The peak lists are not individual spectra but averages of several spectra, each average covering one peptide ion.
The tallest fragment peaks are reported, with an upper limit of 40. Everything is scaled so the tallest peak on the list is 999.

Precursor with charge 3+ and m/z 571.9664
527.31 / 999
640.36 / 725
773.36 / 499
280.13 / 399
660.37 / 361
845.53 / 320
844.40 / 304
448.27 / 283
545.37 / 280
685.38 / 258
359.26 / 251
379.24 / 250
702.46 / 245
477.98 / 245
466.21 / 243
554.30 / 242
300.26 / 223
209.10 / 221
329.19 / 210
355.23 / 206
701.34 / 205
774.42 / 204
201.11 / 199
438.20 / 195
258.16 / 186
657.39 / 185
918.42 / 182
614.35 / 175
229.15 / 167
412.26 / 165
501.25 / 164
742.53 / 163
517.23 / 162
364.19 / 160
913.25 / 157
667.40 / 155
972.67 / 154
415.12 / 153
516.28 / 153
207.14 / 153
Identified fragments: 359.26 y(3)+ +LVK, 545.37 y(4)+ +W, 660.37 y(5)+ +D, 773.36 y(6)+ +L, 844.40 y(7)+ +A, 972.67 y(8)+ +Q, 209.10 b(2)+ +Q[-17.0265]P, 379.24 b(4)+ +VA, 466.21 b(5)+ +S, 229.15 y(2)-NH3+, 527.31 y(4)-H2O+, 448.27 b(5)-H2O+, 280.13 a(3)+, 438.20 a(5)+, 774.42 y(6)+ M+1
Candidate peptides:
1. Q[-17.0265]PVASFEQALDWLVK (prob. 99%)
PTMs: cyclisation to pyroglutamate on Q1
Cleavages seen: 9 of 14
Species: Escherichia coli

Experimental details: In terms of species, the sample is from Escherichia coli. The method of fragmentation was HCD. Expect fragment mass errors of up to 0.5 m/z.